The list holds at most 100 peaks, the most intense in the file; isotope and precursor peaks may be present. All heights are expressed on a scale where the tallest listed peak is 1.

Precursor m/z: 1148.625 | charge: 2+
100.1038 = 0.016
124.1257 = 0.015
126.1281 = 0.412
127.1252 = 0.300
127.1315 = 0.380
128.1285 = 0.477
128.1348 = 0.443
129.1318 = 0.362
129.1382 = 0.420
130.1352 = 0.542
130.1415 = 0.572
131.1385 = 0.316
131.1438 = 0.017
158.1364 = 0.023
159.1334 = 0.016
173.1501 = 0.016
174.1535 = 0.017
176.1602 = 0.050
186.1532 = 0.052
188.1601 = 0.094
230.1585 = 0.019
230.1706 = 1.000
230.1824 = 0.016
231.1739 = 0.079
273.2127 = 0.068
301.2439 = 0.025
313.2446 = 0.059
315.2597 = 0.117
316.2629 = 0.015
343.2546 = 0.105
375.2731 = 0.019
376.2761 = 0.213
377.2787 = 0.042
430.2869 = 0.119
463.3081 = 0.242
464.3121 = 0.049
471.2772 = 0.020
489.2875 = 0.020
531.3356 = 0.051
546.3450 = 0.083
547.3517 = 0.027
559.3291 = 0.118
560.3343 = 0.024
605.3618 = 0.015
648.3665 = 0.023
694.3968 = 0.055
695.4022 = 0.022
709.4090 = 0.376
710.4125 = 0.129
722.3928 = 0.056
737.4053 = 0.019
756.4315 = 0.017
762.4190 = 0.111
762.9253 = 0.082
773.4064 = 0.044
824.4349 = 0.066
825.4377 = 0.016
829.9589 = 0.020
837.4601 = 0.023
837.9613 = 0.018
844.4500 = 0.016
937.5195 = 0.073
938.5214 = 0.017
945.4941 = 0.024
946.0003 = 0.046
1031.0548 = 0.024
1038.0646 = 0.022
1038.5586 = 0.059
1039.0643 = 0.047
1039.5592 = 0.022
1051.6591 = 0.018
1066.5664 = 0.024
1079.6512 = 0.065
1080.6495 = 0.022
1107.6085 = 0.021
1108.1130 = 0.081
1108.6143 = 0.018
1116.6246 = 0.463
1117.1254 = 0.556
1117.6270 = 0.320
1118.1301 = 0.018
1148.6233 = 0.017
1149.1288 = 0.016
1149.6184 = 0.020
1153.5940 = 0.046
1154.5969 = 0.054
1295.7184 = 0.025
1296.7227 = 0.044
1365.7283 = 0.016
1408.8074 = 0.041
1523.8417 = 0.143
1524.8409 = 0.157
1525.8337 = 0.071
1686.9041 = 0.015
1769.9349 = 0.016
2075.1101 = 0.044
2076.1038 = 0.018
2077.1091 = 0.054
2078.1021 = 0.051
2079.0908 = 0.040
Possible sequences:
#1 (tmt)-LSEYK(tmt)SELDYM(ox)SK(tmt): 99%
PTMs: a TMT 6/10/11-plex tag on the N-terminus, a TMT 6/10/11-plex tag on K5, oxidation on M11 and a TMT 6/10/11-plex tag on K13; Theoretical neutral mass: 2295.2277 Da; Explained intensity: 88%; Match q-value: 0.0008; Protein: Titin (Ttn, A2ASS6); Protein positions: 34004-34016; Protein's organism: Mus musculus; Observed mass: 2295.235 Da; Order taken from the database: S6-E7
Marked peaks:
* 376.2761 = y1
* 463.3081 = y2
* 773.4064 = y4
* 343.2546 = b1
* 430.2869 = b2
* 559.3291 = b3
* 722.3928 = b4
* 1079.6512 = b5
* 1295.7184 = b7
* 648.3665 = b7^2
* 1408.8074 = b8
* 1523.8417 = b9
* 762.4190 = b9^2
* 1686.9041 = b10
* 546.3450 = y3-CH4SO
* 709.4090 = y4-CH4SO
* 824.4349 = y5-CH4SO
* 937.5195 = y6-CH4SO
* 1066.5664 = y7-CH4SO
* 1153.5940 = y8-CH4SO
* 1769.9349 = b11-CH4SO
* 315.2597 = a1
* 531.3356 = a3
* 694.3968 = a4
* 1051.6591 = a5
* 1116.6246 = precursor-CH4SO^2
* 1148.6233 = precursor^2
* 737.4053 = internal SEYK(tmt)
* 230.1706 = intact tag
* 126.1281 = tag reporter
* 127.1252 = tag reporter
* 127.1315 = tag reporter
* 128.1285 = tag reporter
* 128.1348 = tag reporter
* 129.1318 = tag reporter
* 129.1382 = tag reporter
* 130.1352 = tag reporter
* 130.1415 = tag reporter
* 131.1385 = tag reporter
* 131.1438 = tag reporter
* 231.1739 = intact tag iso1
* 316.2629 = a1 iso1
* 377.2787 = y1 iso1
* 464.3121 = y2 iso1
* 547.3517 = y3-CH4SO iso1
* 560.3343 = b3 iso1
* 695.4022 = a4 iso1
* 710.4125 = y4-CH4SO iso1
* 762.9253 = b9^2 iso1
* 825.4377 = y5-CH4SO iso1
* 938.5214 = y6-CH4SO iso1
* 1080.6495 = b5 iso1
* 1117.1254 = precursor-CH4SO^2 iso1
* 1117.6270 = precursor-CH4SO^2 iso2
* 1118.1301 = precursor-CH4SO^2 iso3
* 1149.1288 = precursor^2 iso1
* 1154.5969 = y8-CH4SO iso1
* 1524.8409 = b9 iso1
* 1525.8337 = b9 iso2

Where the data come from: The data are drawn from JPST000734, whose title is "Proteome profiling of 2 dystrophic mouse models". The sample comes from Mus musculus. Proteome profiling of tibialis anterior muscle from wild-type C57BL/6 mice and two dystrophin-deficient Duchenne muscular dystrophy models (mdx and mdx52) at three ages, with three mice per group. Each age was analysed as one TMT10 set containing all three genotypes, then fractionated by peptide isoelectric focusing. The digest was prepared with trypsin. The measurements used Q Exactive as the mass spectrometer and HCD for fragmentation.